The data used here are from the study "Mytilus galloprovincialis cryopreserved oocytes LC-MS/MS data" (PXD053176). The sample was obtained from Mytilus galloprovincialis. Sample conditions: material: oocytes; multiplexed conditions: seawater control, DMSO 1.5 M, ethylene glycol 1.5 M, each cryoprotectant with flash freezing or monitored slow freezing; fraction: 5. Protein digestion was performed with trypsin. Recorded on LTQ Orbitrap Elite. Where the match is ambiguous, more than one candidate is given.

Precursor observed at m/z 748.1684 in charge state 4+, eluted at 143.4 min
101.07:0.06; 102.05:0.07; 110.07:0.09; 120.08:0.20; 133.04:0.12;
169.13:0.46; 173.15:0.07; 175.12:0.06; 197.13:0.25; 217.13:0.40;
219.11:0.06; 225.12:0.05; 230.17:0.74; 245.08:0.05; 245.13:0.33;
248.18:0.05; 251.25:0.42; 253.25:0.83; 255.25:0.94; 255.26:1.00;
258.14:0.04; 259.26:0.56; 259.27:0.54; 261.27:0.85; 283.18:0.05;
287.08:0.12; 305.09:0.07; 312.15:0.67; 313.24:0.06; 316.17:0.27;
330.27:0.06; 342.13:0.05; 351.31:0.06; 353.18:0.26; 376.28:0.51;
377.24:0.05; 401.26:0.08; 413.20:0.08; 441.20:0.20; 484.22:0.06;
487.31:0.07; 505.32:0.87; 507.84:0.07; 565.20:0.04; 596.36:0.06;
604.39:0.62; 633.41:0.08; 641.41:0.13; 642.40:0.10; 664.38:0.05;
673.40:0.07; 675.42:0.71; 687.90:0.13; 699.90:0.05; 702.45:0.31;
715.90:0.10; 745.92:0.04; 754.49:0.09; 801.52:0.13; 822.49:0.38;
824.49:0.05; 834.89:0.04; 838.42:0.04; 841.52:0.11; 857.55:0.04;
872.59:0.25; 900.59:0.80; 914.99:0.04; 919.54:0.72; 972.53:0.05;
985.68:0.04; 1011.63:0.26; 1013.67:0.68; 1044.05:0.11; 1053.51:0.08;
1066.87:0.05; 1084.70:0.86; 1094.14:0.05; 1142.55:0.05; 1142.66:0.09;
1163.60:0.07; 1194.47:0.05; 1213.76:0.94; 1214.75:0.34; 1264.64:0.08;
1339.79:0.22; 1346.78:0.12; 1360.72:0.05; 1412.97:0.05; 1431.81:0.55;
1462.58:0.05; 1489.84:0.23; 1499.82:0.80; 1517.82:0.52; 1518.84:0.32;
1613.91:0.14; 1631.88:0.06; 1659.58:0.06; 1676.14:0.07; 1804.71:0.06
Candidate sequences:
1. [TMT6plex]-K[TMT6plex]DVVIAEC[Carbamidomethyl]GSLPVDEPFAVEK[TMT6plex]	99%
Elemental formula: C126[13C]12H224N27[15N]3O40S
Monoisotopic mass: 2988.6450 Da
Precursor error: -0.2 ppm
Intensity explained: 48%
Species: Mytilus galloprovincialis
Stretches of unproven order: K1-D2, C8-G9, S10-V13, D14-E15
Annotated peaks:
376.28	y1
505.32	y2
604.39	y3
675.42	y4
822.49	y5
919.54	y6
1163.60	y8
702.45	b2
801.52	b3
401.26	b3^2
900.59	b4
1013.67	b5
1084.70	b6
1213.76	b7
715.90	b9^2
487.31	y2-18
1499.82	b10-18
872.59	a4
985.68	a5
258.14	GSL internal
287.08	C[Carbamidomethyl]GS-18 internal
305.09	C[Carbamidomethyl]GS internal
312.15	PVD internal
316.17	PFA internal
342.13	DEP internal
441.20	PVDE internal
102.05	imm(E)
120.08	imm(F)
133.04	imm(C(cam))
230.17	cleaved tag